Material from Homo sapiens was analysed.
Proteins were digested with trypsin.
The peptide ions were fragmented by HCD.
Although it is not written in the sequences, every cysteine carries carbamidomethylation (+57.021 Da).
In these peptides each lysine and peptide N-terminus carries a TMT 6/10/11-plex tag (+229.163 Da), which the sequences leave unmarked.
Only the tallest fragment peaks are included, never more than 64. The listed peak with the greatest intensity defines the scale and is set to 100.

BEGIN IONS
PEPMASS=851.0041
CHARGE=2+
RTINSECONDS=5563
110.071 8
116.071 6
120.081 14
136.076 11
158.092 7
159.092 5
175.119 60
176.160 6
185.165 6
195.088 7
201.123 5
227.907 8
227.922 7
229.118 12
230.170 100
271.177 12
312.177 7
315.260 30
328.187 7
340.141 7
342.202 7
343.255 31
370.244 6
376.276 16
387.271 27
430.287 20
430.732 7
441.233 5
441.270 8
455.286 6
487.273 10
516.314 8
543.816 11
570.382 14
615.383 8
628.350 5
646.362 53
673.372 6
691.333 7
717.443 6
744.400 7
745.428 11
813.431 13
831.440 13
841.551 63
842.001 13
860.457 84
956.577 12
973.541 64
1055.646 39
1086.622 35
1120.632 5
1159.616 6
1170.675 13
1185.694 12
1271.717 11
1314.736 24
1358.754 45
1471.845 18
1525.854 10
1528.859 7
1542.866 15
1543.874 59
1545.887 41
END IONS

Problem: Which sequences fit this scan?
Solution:
* LSTDVDLIVEVLR (confidence 0.99)

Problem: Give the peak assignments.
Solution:
- y1, 175.119
- y3, 387.271
- y4, 516.314
- y5, 615.383
- y7, 841.551
- y8, 956.577
- y9, 1055.646
- y10, 1170.675
- y11, 1271.717
- y12, 1358.754
- b1, 343.255
- b2, 430.287
- b4, 646.362
- b5, 745.428
- b6, 860.457
- b7, 973.541
- b8, 1086.622
- b9, 1185.694
- b10, 1314.736
- y1-17, 158.092
- y2-17, 271.177
- y3-17, 370.244
- b4-18, 628.350
- a1, 315.260
- p-18^2, 842.001
- int. DL-28, 201.123
- int. DL, 229.118
- int. VDL, 328.187
- int. DLI, 342.202
- int. VDLI, 441.270
- int. LIVE, 455.286
- tag ion, 230.170

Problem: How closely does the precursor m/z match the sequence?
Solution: m/z calculated: 851.0034. Resulting error: +0.8 ppm.